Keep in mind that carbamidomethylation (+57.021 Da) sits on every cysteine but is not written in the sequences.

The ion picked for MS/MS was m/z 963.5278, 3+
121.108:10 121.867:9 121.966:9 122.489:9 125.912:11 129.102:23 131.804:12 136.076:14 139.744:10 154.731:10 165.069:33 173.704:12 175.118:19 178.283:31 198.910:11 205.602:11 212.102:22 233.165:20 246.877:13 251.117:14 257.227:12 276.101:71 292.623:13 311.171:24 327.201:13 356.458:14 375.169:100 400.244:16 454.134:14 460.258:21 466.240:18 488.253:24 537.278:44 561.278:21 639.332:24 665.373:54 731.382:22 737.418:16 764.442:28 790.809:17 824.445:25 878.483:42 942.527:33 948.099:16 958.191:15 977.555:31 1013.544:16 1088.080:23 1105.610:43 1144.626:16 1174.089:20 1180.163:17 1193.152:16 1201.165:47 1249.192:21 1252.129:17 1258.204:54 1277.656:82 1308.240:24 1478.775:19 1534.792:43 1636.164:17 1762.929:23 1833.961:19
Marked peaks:
175.12 y1
466.24 y4
537.28 y5
665.37 y6
764.44 y7
878.48 y8
977.56 y9
1105.61 y10
1277.66 y12
639.33 y12^2
1534.79 y15
824.45 y16^2
1088.08 y21^2
1144.63 y22^2
1201.17 y23^2
276.10 b2
375.17 b3
488.25 b4
1249.19 y24-NH3^2
212.10 b2-CH4SO
311.17 b3-CH4SO
460.26 a4
136.08 Y immonium
Best match: M(+15.99)QVILLDKVANLGSLGDQVNVKAGYAR
Match probability: 99%
Mass error: +0.9 ppm; Bonds covered: 16 of 26; Protein's organism: Escherichia coli; Residues whose order the peaks leave open: M1-Q2, D7-N11, G13-L15, G16-D17, G24-A26

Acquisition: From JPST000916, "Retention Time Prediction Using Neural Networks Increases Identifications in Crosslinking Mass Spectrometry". The sample was taken from Escherichia coli. The study develops a neural network (xiRT) to predict chromatographic retention times of crosslinked peptides and uses them to rescore crosslink identifications. Data come from a DSS-crosslinked E. coli lysate separated by SEC, SCX, hSAX and reversed-phase chromatography, and from a crosslinked Fanconi anaemia monoubiquitin ligase complex separated by SCX and reversed phase. Sample conditions: material: Fanconi anaemia monoubiquitin ligase complex; extract: SCX fractionation; fraction: SCX 25 to 28. Enzyme: trypsin. The peptides were measured on Q Exactive.